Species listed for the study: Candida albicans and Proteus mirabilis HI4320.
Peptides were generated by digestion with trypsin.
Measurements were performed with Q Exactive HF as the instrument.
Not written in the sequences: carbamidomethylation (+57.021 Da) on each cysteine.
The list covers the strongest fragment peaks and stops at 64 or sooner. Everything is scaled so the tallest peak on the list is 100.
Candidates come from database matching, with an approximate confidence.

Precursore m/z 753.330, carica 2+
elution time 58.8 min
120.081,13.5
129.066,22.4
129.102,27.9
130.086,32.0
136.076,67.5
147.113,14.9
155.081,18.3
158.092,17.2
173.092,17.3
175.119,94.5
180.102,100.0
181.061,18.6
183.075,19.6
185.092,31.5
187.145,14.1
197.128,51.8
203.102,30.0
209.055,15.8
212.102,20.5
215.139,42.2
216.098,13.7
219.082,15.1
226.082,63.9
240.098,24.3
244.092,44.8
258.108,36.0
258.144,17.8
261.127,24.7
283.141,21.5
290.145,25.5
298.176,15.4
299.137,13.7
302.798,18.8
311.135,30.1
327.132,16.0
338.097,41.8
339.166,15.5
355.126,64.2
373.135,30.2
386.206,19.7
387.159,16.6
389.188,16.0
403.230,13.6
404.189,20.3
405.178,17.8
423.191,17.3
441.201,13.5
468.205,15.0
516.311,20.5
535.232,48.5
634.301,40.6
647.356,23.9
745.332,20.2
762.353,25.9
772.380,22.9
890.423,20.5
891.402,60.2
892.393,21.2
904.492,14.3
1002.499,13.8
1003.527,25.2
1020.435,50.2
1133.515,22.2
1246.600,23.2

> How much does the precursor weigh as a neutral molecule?
From (m/z − 1.00728) × 2 we get 1504.645 Da.

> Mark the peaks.
y1 175.12; y2 290.15; y3 404.19; y4 535.23; y5 634.30; y6 762.35; y7 891.40; y8 1020.44; y9 1133.52; b2 244.09; b3 373.14; y1-NH3 158.09; y3-NH3 387.16; y6-NH3 745.33; b2-H2O 226.08; b3-H2O 355.13; b4-H2O 468.21; a2 216.10

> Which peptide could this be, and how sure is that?
ENELEEQVMNDR (0.99)

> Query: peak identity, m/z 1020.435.
m/z: 1020.435 | Ion: y8 | Description: the last 8 residues (EEQVMNDR), charge 1+

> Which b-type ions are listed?
b2 and b3.

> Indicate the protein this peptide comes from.
Translation initiation factor IF-2 (infB, B4F2B9, Proteus mirabilis), residues 395 to 406.

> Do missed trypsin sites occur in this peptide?
It has none.